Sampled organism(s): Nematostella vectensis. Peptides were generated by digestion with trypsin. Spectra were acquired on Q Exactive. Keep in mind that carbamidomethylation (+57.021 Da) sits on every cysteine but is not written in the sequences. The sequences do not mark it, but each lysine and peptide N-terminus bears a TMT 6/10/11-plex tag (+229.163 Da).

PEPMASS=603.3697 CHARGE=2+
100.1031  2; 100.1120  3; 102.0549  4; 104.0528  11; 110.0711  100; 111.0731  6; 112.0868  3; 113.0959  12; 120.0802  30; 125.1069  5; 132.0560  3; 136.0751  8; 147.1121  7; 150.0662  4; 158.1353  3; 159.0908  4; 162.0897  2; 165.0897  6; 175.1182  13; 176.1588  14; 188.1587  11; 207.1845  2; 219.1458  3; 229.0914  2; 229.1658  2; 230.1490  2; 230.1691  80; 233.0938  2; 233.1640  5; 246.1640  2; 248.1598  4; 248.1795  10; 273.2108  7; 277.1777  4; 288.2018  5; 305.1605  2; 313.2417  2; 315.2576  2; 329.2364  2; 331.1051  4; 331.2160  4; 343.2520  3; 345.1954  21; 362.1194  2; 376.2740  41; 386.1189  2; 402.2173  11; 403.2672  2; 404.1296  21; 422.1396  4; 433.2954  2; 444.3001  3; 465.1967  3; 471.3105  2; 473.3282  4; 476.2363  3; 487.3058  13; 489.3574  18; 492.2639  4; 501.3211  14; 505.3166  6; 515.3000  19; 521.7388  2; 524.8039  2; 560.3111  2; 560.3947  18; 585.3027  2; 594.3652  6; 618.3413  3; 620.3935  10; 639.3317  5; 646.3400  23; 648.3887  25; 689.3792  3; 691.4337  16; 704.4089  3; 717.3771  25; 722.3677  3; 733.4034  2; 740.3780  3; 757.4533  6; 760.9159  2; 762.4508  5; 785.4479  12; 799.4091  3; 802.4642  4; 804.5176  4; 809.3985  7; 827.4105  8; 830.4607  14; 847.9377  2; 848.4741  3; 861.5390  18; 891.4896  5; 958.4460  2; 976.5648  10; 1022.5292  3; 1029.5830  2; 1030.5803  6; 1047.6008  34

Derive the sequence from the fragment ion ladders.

The precursor ion at m/z 603.3697 carries charge 2+, so its neutral mass is 1204.725 Da.

y ladder as read from the C-terminus, with water plus a proton (19.018) as the base:
y1 376.2740: +357.2562 = K(+229.16)
y2 489.3574: +113.0834 = L/I
y3 560.3947: +71.0373 = A
y4 691.4337: +131.0390 = M
y5 804.5176: +113.0839 = L/I
y6 861.5390: +57.0214 = G
Gap between the last y ion and the whole peptide (MH+): 344.19 = D with the terminal +229.16

b series from the N-terminal end, starting value H+ (1.007):
b1 345.1954: +344.1881 = D with the terminal +229.16
b2 402.2173: +57.0219 = G
b3 515.3000: +113.0827 = L/I
b4 646.3400: +131.0400 = M
b5 717.3771: +71.0371 = A
b6 830.4607: +113.0836 = L/I
Going from the last b ion to the whole peptide (MH+ minus water): 357.26 = K(+229.16)

matched_peptide = DGLMALK; calculated_mass = 1204.726 Da. The masses do not tell L from I, so that choice is not read from the ladders.

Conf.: 0.99
What each peak is: 376.27 = y1 | 489.36 = y2 | 560.39 = y3 | 691.43 = y4 | 804.52 = y5 | 861.54 = y6 | 345.20 = b1 | 402.22 = b2 | 515.30 = b3 | 646.34 = b4 | 717.38 = b5 | 830.46 = b6 | 487.31 = a3 | 618.34 = a4 | 689.38 = a5 | 802.46 = a6 | 594.37 = p-18^2 | 104.05 = imm M | 230.17 = tag ion